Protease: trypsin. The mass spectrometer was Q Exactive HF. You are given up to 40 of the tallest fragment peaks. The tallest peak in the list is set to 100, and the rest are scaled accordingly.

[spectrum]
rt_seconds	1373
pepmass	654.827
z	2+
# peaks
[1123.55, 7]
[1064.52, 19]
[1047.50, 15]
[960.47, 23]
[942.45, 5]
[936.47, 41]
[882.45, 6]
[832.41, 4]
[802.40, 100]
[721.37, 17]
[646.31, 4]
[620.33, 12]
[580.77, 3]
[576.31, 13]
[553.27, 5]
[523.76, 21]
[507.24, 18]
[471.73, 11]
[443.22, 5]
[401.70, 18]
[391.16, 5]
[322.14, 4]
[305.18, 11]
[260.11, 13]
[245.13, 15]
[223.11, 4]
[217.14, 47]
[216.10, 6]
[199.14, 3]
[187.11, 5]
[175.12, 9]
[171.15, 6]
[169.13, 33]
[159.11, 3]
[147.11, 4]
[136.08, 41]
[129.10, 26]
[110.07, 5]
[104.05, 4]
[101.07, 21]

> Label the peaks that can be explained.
{"y1 +K": 147.11, "y3 +AS": 305.18, "y5 +SD": 507.24, "y6 +L": 620.33, "y7 +T": 721.37, "y9 +SQ": 936.47, "y10 +Q": 1064.52, "b2 +IM": 245.13, "y1-H2O": 129.10, "y10-NH3": 1047.50, "y10-H2O 2+": 523.76, "a2": 217.14, "precursor-NH3 2+": 646.31, "internal-QS": 216.10, "internal-MQ": 260.11, "imm Q": 101.07, "imm M": 104.05}

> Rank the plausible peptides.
{"IMQSQTLSDASK": "99%"}

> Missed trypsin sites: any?
None.

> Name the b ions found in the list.
b2.

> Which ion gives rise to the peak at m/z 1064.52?
m/z 1064.52 corresponds to y10, i.e. the last 10 residues (QSQTLSDASK), charge 1+.

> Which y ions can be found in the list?
y1, y3, y5, y6, y7, y9 and y10.